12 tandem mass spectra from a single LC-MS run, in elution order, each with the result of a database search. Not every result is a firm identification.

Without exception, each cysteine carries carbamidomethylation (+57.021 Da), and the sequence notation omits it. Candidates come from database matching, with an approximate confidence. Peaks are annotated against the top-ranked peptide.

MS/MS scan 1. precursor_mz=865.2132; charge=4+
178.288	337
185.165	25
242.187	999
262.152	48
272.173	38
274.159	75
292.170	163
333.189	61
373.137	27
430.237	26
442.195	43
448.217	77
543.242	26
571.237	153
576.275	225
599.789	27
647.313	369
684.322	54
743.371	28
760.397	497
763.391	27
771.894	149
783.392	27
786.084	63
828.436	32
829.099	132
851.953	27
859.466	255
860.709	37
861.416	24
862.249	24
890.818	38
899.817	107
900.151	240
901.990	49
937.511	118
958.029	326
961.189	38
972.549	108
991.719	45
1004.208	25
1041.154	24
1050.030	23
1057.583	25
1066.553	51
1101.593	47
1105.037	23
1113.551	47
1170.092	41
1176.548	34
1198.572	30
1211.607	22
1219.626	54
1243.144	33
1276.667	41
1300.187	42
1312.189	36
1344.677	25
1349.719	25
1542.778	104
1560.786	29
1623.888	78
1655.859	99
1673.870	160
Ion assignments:
- y2, 262.152
- y4, 448.217
- y5, 576.275
- y6, 647.313
- y7, 760.397
- y8, 859.466
- y8++, 430.237
- y9, 972.549
- y10, 1101.593
- y12, 1344.677
- y14, 1542.778
- y14++, 771.894
- y15, 1655.859
- y15++, 828.436
- b3, 333.189
- b17++, 901.990
- b20++, 1057.583
- b24++, 1300.187
- b25++, 1349.719
- b25+++, 900.151
- b28+++, 1004.208
- y7-NH3, 743.371
- p-H2O++++, 860.709
- int(NEE), 373.137
- int(PTNE), 442.195
- int(PTNEE), 571.237
- int(PTNEEL), 684.322
Candidate sequences:
- FGKSGFINKE(me)GTRPAVVIPTNEELVIAQDASR [outside chance, 20%]
- FGKSGFINKEGTR(me)PAVVIPTNEELVIAQDASR [outside chance, 10%]
- none of these [favoured, 70%]

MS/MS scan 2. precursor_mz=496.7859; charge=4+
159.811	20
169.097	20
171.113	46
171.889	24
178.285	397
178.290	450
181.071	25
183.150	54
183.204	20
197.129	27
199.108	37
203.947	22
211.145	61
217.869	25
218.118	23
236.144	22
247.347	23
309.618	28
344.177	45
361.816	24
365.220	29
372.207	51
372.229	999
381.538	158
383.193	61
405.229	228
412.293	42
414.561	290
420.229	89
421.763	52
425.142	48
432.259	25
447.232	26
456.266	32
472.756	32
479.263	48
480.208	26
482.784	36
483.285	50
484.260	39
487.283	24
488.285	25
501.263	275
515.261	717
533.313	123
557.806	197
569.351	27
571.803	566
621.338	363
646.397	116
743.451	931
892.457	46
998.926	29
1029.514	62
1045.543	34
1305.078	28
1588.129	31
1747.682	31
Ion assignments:
- y3, 420.229
- y4, 533.313
- y5, 646.397
- y6, 743.451
- y6++, 372.229
- y7++, 421.763
- b2, 199.108
- b9, 892.457
- b10, 1029.514
- b10++, 515.261
- b11++, 571.803
- b11+++, 381.538
- b12++, 621.338
- b12+++, 414.561
- a2, 171.113
- int(PL-CO), 183.150
- int(VP), 197.129
- int(PL), 211.145
- int(PLLC), 484.260
Candidate sequences:
- PTADSLHLGHLVPLLCLK [probable, 90%]
PTMs: only the fixed ones | Monoisotopic mass: 1983.0976 Da | Precursor mass error: +8.5 ppm | Bonds covered: 8 of 17 | Cleavage: one end was not made by the enzyme

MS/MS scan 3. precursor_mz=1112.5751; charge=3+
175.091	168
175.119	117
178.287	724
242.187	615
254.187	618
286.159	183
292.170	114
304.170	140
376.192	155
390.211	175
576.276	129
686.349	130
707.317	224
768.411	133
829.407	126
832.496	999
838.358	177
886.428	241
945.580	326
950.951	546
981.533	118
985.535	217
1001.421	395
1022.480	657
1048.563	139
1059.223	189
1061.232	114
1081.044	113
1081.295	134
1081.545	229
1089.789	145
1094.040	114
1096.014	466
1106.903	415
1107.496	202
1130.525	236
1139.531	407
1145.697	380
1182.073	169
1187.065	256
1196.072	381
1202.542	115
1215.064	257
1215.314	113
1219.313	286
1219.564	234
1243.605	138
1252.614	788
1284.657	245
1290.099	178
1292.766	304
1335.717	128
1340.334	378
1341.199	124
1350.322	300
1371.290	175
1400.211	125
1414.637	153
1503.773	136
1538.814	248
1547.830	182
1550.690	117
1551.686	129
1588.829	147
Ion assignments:
- y7, 832.496
- y8, 945.580
- y10, 1145.697
- y11, 1292.766
- y22++, 1284.657
- y23++, 1341.199
- y26++, 1503.773
- b7, 768.411
- b9, 981.533
- b15++, 829.407
- b16++, 886.428
- b17++, 950.951
- b18++, 1022.480
- b19++, 1096.014
- b20++, 1139.531
- b21++, 1196.072
- b22++, 1252.614
- b25++, 1400.211
- y2-H2O, 242.187
- y13-NH3, 1547.830
- b20-H2O++, 1130.525
- b21-H2O++, 1187.065
- b22-H2O++, 1243.605
- p-NH3+++, 1106.903
Candidate sequences:
- VMVTSHLGRPTEGEYNEE(me)FSLLPVVNYLK [uncertain, 40%]
- none of these [uncertain, 60%]

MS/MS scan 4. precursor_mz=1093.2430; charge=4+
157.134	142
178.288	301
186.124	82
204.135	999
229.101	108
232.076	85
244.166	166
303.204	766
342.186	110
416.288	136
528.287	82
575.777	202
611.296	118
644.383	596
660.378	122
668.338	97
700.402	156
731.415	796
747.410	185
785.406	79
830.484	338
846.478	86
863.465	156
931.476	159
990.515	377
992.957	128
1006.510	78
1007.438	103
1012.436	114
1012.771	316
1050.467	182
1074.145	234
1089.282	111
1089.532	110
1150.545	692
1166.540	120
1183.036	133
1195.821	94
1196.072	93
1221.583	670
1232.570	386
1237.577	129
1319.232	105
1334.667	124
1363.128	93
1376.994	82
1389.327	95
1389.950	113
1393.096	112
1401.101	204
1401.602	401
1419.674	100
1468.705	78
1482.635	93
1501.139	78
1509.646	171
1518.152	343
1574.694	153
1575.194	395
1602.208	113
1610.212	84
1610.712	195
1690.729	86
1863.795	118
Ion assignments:
- y2, 204.135
- y3, 303.204
- y4, 416.288
- y6, 644.383
- y7, 731.415
- y8, 830.484
- y9, 990.515
- y10, 1150.545
- y10++, 575.777
- y11, 1221.583
- y11++, 611.296
- y12, 1334.667
- b9, 931.476
- b24++, 1401.101
- b25++, 1482.635
- b26++, 1518.152
- b27++, 1574.694
- b28++, 1610.212
- y2-H2O, 186.124
- b8-H2O, 785.406
- b26-NH3++, 1509.646
- int(PM), 229.101
- int(AC), 232.076
- int(PMI), 342.186
- b24++ isotope, 1401.602
- b27++ isotope, 1575.194
- b28++ isotope, 1610.712
Candidate sequences:
- VSIDTSSLQYENDDLM(ox)RPDFNNDDYAIACCVSPMIVGK picked at isotope +1 [outside chance, 35%]
- none of these [favoured, 65%]

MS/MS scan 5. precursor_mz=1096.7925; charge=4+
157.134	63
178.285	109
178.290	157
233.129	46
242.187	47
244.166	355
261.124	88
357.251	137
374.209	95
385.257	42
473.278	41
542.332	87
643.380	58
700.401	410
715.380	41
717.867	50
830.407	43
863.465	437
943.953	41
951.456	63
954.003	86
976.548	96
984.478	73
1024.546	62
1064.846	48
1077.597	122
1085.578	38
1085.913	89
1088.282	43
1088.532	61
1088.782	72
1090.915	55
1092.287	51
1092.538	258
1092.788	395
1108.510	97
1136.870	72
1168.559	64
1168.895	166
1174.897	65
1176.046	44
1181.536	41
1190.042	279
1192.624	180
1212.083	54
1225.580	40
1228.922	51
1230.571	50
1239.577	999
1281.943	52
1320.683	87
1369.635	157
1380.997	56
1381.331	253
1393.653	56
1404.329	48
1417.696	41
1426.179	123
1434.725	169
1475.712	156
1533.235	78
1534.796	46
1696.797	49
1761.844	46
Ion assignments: nothing assigned
Candidate sequences: no reliable match

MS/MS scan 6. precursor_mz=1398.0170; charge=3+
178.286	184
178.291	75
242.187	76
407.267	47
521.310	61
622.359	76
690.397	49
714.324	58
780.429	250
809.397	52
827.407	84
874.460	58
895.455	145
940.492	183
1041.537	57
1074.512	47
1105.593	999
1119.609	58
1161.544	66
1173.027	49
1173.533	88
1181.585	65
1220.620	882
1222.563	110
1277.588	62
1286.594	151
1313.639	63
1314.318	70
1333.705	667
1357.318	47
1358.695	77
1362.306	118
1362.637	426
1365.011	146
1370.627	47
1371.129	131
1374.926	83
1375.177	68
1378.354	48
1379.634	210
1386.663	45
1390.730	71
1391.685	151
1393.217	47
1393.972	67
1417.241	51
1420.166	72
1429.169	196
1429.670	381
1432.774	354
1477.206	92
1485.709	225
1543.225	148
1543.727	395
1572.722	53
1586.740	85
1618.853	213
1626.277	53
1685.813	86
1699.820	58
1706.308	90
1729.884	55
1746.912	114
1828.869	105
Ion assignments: nothing assigned
Candidate sequences: not identified

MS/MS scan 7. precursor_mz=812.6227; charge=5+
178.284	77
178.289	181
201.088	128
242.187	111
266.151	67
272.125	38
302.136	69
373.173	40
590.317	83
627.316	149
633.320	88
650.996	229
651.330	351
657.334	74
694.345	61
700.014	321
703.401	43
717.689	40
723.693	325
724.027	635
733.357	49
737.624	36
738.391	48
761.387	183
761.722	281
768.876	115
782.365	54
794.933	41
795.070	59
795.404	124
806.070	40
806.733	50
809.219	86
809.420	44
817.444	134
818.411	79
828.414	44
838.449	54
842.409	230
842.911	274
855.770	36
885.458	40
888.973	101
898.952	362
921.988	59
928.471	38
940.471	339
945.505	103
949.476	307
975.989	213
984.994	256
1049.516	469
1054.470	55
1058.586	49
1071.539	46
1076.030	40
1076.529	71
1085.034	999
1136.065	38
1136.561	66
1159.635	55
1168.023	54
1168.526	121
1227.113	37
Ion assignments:
- y5, 590.317
- y6, 703.401
- y7, 817.444
- y8, 945.505
- y9, 1058.586
- y10, 1159.635
- y13++, 738.391
- y14++, 794.933
- y15++, 838.449
- y16++, 888.973
- b7, 782.365
- b13++, 733.357
- b14++, 768.876
- b15++, 842.409
- b16++, 898.952
- b17++, 949.476
- b17+++, 633.320
- b18++, 984.994
- b19++, 1049.516
- b19+++, 700.014
- b20++, 1085.034
- b20+++, 723.693
- b21+++, 761.387
- b22+++, 795.070
- y8-NH3, 928.471
- b17-H2O++, 940.471
- b18-H2O++, 975.989
- b20-H2O++, 1076.030
- b20-NH3++, 1076.529
- b23-NH3++, 1227.113
- int(AE), 201.088
- int(AEA), 272.125
- int(TAE), 302.136
- int(TAEA), 373.173
- b20+++ isotope, 724.027
- b21+++ isotope, 761.722
- b22+++ isotope, 795.404
- b15++ isotope, 842.911
Candidate sequences:
- LSACHNVLFTGHQAFLTAEALTSISQTTLQNLSNLEK picked at isotope +1 [secure, 99%]
PTMs: only the fixed ones | Monoisotopic mass: 4057.0579 Da | Bonds covered: 19 of 36

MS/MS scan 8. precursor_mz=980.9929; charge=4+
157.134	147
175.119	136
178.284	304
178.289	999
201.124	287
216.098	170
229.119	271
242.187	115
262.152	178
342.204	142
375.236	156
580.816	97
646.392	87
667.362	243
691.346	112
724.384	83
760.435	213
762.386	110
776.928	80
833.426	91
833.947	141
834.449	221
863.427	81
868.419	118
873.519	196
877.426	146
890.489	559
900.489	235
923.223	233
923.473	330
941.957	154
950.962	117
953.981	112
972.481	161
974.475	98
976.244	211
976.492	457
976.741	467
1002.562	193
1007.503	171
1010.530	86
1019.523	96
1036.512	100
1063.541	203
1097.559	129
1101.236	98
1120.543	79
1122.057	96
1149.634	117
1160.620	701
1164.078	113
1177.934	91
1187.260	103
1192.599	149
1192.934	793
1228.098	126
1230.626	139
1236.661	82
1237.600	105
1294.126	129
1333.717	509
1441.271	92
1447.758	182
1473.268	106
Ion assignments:
- y1, 175.119
- y2, 262.152
- y3, 375.236
- y6, 646.392
- y7, 760.435
- y8, 873.519
- y9, 1002.562
- y10, 1149.634
- y11, 1236.661
- y12, 1333.717
- y12++, 667.362
- y13, 1447.758
- y13++, 724.384
- y18++, 953.981
- y19++, 1010.530
- y33+++, 1192.934
- b2, 216.098
- b16++, 877.426
- b17++, 950.962
- b18++, 1007.503
- b21++, 1122.057
- b24++, 1294.126
- b10-NH3, 1120.543
- b16-H2O++, 868.419
- b17-H2O++, 941.957
- b23-H2O++, 1228.098
- p-H2O++++, 976.244
- p-NH3++++, 976.492
- int(LS), 201.124
- p-NH3++++ isotope, 976.741
Candidate sequences:
- SQQDAFLPHIEDGTITFIGATTENPSFELNSALLSR picked at isotope +1 [probable, 90%]
PTMs: none | Monoisotopic mass: 3918.9276 Da | Bonds covered: 17 of 35

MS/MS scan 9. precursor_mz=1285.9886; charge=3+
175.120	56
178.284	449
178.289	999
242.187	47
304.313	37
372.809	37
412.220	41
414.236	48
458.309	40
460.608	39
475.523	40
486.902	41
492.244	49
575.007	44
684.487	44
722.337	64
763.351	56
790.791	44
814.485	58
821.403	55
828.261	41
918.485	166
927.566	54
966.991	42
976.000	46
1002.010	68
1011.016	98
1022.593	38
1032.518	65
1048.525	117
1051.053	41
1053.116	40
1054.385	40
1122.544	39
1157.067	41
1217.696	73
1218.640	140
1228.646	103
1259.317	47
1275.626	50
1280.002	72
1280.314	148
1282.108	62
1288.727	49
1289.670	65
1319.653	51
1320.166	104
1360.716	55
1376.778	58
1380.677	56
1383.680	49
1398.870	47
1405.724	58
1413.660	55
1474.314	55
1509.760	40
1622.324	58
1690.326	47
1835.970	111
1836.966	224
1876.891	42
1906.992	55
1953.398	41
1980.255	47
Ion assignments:
- y1, 175.120
- y4, 458.309
- y7, 814.485
- y8, 927.566
- y10, 1217.696
- y11, 1288.727
- y16, 1835.970
- y16++, 918.485
- y17, 1906.992
- b4, 414.236
- b21++, 1011.016
- b27++, 1320.166
- y26-NH3++, 1405.724
- b20-NH3++, 966.991
- b21-H2O++, 1002.010
- b26-H2O++, 1275.626
- p-H2O+++, 1280.002
- p-NH3+++, 1280.314
- int(PVSQ), 412.220
- y16 isotope, 1836.966
Candidate sequences:
- LSNVTVGAGMVHEPVSQATAAPSEFSAFE(me)LELNALVR [uncertain, 40%]
- none of these [uncertain, 60%]

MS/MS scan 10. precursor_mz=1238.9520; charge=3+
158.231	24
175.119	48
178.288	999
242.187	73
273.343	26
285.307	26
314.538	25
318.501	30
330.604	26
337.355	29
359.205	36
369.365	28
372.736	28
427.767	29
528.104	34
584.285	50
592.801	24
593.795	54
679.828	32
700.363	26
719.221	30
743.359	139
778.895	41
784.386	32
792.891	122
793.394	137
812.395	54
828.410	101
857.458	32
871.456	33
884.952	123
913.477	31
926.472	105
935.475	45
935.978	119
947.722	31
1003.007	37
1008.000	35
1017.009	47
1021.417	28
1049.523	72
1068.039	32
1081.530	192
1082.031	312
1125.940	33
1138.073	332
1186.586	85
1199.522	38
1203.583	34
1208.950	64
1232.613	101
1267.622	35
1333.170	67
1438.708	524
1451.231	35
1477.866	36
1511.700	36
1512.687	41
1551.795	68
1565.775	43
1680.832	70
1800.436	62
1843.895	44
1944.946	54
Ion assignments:
- y1, 175.119
- y4, 584.285
- y6, 812.395
- y12, 1438.708
- y13, 1551.795
- y14, 1680.832
- y15, 1843.895
- y16, 1944.946
- b9, 1049.523
- b10, 1186.586
- b10++, 593.795
- b13++, 743.359
- b14++, 792.891
- b15++, 828.410
- b16++, 884.952
- b17++, 935.475
- b18++, 1017.009
- b19++, 1081.530
- b20++, 1138.073
- b26++, 1451.231
- b17-H2O++, 926.472
- b18-H2O++, 1008.000
- p-NH3+++, 1232.613
- b14++ isotope, 793.394
- b17++ isotope, 935.978
- b19++ isotope, 1082.031
Candidate sequences:
- RGVQTNMVYHGNQVALTYEIPMAEVVLDFFDR picked at isotope +2 [probable, 90%]
PTMs: none | Monoisotopic mass: 3711.8178 Da | Bonds covered: 13 of 31

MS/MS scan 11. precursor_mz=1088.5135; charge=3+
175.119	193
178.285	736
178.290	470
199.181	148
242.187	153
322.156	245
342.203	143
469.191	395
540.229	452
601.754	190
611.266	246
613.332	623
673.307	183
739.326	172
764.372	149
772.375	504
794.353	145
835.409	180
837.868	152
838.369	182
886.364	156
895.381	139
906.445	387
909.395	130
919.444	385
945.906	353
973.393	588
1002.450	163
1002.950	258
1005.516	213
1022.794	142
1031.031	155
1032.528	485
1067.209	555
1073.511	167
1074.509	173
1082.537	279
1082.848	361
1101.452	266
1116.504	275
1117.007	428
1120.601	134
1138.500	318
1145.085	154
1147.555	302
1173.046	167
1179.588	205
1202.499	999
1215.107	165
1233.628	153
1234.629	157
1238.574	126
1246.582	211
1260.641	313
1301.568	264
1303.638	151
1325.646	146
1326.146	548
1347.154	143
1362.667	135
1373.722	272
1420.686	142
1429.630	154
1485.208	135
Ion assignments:
- y1, 175.119
- y11, 1260.641
- y12, 1373.722
- y18++, 1031.031
- y20++, 1145.085
- y23++, 1303.638
- y24++, 1347.154
- y25++, 1420.686
- y26++, 1485.208
- p-NH3+++, 1082.848
Candidate sequences:
- MYEFSDMAEVESTLEQLAN(deam)REDGPFVVR [outside chance, 35%]
- none of these [favoured, 65%]

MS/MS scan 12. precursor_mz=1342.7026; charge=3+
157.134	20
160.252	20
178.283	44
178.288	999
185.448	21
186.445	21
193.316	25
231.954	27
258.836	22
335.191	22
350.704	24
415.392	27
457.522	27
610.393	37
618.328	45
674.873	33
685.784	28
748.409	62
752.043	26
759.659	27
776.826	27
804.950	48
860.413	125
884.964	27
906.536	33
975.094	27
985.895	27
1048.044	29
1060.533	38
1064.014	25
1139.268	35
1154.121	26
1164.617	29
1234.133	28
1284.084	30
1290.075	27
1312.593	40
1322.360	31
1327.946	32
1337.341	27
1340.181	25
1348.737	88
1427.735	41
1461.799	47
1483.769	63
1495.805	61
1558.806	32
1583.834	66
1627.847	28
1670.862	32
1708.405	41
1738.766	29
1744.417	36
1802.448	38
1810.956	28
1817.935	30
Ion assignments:
- y9, 860.413
- y11, 1060.533
- y16, 1558.806
- b11, 1164.617
- b12++, 618.328
- b13, 1348.737
- b13++, 674.873
- b14, 1495.805
- b14++, 748.409
- b15++, 804.950
- b16++, 884.964
- b20++, 1048.044
- b23++, 1234.133
Candidate sequences:
- RLGQPQDIANAALFLCSPAASWVSGQILTVSGGGVQELN picked at isotope +1 [probable, 85%]
- none of these [outside chance, 15%]
PTMs: only the fixed ones | Monoisotopic mass: 4024.0476 Da | Bonds covered: 10 of 38

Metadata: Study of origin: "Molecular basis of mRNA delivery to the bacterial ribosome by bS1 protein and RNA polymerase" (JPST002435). organism=Escherichia coli. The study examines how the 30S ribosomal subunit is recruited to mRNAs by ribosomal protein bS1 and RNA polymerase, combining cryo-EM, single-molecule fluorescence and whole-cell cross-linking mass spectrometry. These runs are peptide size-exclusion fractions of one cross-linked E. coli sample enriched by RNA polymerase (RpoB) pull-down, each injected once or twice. Enzymatic digestion was performed using trypsin. These are HCD spectra acquired on Orbitrap Fusion Lumos.